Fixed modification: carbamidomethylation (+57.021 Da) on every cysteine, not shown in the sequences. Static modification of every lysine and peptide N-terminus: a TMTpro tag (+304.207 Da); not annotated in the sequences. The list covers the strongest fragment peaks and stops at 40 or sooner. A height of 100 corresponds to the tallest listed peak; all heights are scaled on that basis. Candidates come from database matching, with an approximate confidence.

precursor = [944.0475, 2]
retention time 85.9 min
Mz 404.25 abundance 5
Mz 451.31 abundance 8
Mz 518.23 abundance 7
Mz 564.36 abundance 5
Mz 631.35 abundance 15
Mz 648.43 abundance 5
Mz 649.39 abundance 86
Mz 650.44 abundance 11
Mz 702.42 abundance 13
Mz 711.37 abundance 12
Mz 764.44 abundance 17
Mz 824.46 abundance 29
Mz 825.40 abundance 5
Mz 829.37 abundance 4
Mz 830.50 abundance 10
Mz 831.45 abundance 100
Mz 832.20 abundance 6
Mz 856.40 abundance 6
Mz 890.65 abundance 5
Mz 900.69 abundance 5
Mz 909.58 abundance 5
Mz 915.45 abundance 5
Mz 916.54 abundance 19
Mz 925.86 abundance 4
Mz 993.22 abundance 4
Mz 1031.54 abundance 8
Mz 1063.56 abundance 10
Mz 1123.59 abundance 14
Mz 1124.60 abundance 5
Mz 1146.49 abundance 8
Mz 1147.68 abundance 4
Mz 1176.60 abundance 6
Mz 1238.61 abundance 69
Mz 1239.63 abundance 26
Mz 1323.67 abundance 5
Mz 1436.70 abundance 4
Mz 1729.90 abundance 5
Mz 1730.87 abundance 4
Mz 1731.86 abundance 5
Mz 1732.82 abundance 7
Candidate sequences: {"TSAFLLWDPTK": "99%"}
Modified residues: only the fixed ones; Theoretical neutral mass: 1886.0799 Da; Precursor mass error: +0.3 ppm; Matched intensity: 58%; Measured neutral mass: 1886.080 Da
Assigned peaks: 451.31 y1 | 564.36 b3 | 631.35 y3-H2O | 649.39 y3 | 650.44 y3 iso1 | 711.37 b4 | 764.44 y4 | 824.46 b5 | 825.40 b5 iso1 | 909.58 a6 | 1063.56 y6 | 1123.59 b7 | 1124.60 b7 iso1 | 1176.60 y7 | 1238.61 b8 | 1239.63 b8 iso1 | 1323.67 y8 | 1436.70 b10

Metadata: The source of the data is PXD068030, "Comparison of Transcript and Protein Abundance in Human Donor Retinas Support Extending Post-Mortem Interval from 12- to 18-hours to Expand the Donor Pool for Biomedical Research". Origin (species): Homo sapiens. Recorded for this sample: material: retina (macular punch inferior to fovea); mixed in multiplex: post-mortem interval 12 h and 18 h, 7 donors; fraction: high pH fraction 35% acetonitrile. Proteins were digested with trypsin. MS/MS on Orbitrap Eclipse, fragmentation by CID. Fragment masses are of low resolution, good to about 0.5 m/z.